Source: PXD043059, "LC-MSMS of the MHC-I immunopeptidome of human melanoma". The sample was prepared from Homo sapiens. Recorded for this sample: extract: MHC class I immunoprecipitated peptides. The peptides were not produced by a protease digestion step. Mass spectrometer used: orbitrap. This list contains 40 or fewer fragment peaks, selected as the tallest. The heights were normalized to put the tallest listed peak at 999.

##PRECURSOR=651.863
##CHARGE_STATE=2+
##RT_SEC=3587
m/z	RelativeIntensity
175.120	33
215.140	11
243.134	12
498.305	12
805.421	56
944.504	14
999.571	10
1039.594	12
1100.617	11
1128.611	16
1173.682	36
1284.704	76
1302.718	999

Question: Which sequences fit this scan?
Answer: {"ELVRPFGSLER": "99%"}

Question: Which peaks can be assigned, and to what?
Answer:
precursor: 1302.718
y7: 805.421
y10: 1173.682
y1: 175.120
b10: 1128.611
y8-NH3: 944.504
b4: 498.305
b2: 243.134
a2: 215.140
a10: 1100.617
b9: 999.571

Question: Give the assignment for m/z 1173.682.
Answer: The identity of the m/z 1173.682 peak is y10: the last 10 residues (LVRPFGSLER), charge 1+.

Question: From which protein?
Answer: Ribonucleoprotein PTB-binding 1 (RAVER1, Q8IY67), residues 150 to 160.